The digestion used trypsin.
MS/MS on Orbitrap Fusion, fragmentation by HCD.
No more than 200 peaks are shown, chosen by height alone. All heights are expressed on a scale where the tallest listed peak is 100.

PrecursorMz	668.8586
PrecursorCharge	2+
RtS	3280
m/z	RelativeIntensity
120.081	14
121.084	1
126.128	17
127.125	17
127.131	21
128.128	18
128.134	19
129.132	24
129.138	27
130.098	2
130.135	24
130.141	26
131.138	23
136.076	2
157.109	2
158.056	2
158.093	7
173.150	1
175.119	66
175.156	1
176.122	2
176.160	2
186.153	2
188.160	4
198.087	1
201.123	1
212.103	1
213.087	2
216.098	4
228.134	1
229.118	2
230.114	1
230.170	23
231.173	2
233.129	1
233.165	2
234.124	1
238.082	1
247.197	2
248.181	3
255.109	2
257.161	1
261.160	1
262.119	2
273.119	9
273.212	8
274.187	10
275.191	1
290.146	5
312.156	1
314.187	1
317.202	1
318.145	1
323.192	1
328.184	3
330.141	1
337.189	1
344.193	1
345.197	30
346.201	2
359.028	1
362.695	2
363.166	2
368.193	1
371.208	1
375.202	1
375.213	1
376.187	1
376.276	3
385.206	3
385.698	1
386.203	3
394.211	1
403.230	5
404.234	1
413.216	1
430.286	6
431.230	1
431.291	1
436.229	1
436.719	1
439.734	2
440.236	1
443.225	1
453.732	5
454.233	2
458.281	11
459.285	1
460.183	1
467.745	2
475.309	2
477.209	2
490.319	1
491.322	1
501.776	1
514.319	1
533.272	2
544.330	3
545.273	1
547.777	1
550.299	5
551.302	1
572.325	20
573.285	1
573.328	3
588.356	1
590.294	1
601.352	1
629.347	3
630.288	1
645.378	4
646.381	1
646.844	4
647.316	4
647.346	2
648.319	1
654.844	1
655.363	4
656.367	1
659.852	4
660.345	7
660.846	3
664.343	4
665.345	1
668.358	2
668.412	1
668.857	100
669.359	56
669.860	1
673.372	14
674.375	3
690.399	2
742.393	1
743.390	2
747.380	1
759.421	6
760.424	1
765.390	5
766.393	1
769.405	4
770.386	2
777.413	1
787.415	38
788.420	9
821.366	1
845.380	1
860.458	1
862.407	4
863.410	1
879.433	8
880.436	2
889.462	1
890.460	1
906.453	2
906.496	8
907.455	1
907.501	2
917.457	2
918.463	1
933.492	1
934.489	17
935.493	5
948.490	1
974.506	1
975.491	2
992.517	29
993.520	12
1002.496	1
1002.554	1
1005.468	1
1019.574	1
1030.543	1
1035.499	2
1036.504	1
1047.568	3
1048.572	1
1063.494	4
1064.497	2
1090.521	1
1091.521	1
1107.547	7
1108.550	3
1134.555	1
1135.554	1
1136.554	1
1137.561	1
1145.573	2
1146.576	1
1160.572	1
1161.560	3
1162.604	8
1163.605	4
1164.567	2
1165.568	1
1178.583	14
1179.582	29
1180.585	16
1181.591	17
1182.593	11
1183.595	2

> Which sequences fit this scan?
[+229.1629]-DLNTNFIDR (confident, 99%)

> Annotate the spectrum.
y1 175.119, y2 290.146, y3 403.230, y4 550.299, y5 664.343, y6 765.390, y7 879.433, y8 992.517, b1 345.197, b2 458.281, b3 572.325, b4 673.372, b5 787.415, b6 934.489, b7 1047.568, b8 1162.604, y1-H2O 157.109, y1-NH3 158.093, y2-NH3 273.119, y3-NH3 386.203, y4-NH3 533.272, y5-NH3 647.316, y6-H2O 747.380, y7-NH3 862.407, y8-H2O 974.506, y8-NH3 975.491, b4-H2O 655.363, b5-H2O 769.405, b5-NH3 770.386, b6-NH3 917.457, b7-NH3 1030.543, b8-NH3 1145.573, a1 317.202, a2 430.286, a3 544.330, a4 645.378, a5 759.421, a7 1019.574, precursor-H2O++ 659.852, precursor-NH3++ 660.345, precursor++ 668.857, int. NT-H2O 198.087, int. ID-CO 201.123, int. NT 216.098, int. LN 228.134, int. ID 229.118, int. FI-CO 233.165, int. NF-CO 234.124, int. FI 261.160, int. NF 262.119, int. NTN 330.141, int. TNF 363.166, int. NFI 375.202, int. FID 376.187, int. LNTN 443.225, int. NTNF 477.209, immonium F 120.081, tag ion 230.170, reporter ion 126.128, reporter ion 127.125, reporter ion 127.131, reporter ion 128.128, reporter ion 128.134, reporter ion 129.132, reporter ion 129.138, reporter ion 130.135, reporter ion 130.141, reporter ion 131.138, immonium F iso1 121.084, y1 iso1 176.122, tag ion iso1 231.173, b1 iso1 346.201, y3 iso1 404.234, a2 iso1 431.291, b2 iso1 459.285, y4 iso1 551.302, b3 iso1 573.328, a4 iso1 646.381, y5-NH3 iso1 648.319, b4-H2O iso1 656.367, precursor-NH3++ iso1 660.846, y5 iso1 665.345, precursor++ iso1 669.359, precursor++ iso2 669.860, b4 iso1 674.375, a5 iso1 760.424, y6 iso1 766.393, b5 iso1 788.420, y7-NH3 iso1 863.410, y7 iso1 880.436, b6-NH3 iso1 918.463, b6 iso1 935.493, y8 iso1 993.520, b7 iso1 1048.572, b8-NH3 iso1 1146.576, b8 iso1 1163.605

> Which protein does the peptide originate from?
IST1 homolog (Ist1, Q9VRY6), residues 300 to 308.

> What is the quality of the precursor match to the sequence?
Compared with the calculated m/z (668.8566), the error amounts to +3.0 ppm.

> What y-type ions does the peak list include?
y1, y2, y3, y4, y5, y6, y7 and y8.